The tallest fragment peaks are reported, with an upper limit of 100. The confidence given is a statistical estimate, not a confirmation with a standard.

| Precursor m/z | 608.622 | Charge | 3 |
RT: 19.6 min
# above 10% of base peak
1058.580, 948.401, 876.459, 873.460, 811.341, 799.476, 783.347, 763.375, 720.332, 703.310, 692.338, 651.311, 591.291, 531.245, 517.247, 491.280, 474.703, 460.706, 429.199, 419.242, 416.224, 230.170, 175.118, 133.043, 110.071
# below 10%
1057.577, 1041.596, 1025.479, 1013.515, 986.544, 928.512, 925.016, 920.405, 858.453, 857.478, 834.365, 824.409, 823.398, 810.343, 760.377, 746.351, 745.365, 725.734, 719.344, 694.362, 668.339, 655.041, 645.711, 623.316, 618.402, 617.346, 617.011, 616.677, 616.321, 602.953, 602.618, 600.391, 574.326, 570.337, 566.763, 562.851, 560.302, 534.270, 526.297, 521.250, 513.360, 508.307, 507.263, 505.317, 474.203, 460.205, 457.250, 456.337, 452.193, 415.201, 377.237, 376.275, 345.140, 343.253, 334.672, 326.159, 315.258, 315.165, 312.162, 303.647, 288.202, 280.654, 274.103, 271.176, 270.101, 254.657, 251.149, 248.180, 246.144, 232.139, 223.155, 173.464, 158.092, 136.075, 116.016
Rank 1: [TMT6plex]-FNC[Carbamidomethyl]C[Carbamidomethyl]HLATGDMLR, 0.99
Calculated mass: 1822.8480 Da | Intensity explained: 64% | Source protein: Adenylate kinase (ADK1, G0RY15) | Location: 67-79 | Observed mass: 1822.844 Da
Ions assigned:
110.071: H immonium
133.043: C(cam) immonium
158.092: y1-NH3
175.118: y1
223.155: internal-HL-CO
230.170: whole tag
251.149: internal-HL
271.176: y2-NH3
274.103: internal-TGD
288.202: y2
345.140: internal-ATGD
377.237: b1
419.242: y3
474.703: b5++
491.280: b2
507.263: y9++
517.247: y4-NH3
531.245: b6++
534.270: y4
566.763: b7++
591.291: y5
602.618: p-H2O+++
602.953: p-H2O+++ iso1
623.316: a3
651.311: b3
692.338: y6
703.310: b10++
745.365: y7-H2O
746.351: y7-NH3
763.375: y7
783.347: a4
811.341: b4
858.453: y8-H2O
876.459: y8
920.405: a5
948.401: b5
1013.515: y9
Likely co-fragmented peptide: [TMT6plex]-LIGSPC[Carbamidomethyl]AIR, charge 2, m/z 608.36; its peaks: b2 456.337, b3 513.360, b4 600.391, y5 616.321, y7 760.377, b6 857.478, y8 873.460, b7 928.512, b8 1041.596

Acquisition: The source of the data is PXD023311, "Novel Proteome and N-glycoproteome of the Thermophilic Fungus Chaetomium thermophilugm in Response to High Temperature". Species sampled: Thermochaetoides thermophila. Experimental condition: strain: CGMCC 3.17990; material: mycelium; medium: CCM medium; time: 3 days growth; temperature: 30, 50 and 55 °C mixed in one TMT set; fraction: 14. Proteins were proteolysed with trypsin. The fragmentation method was HCD, and the measurements were made on Q Exactive Plus.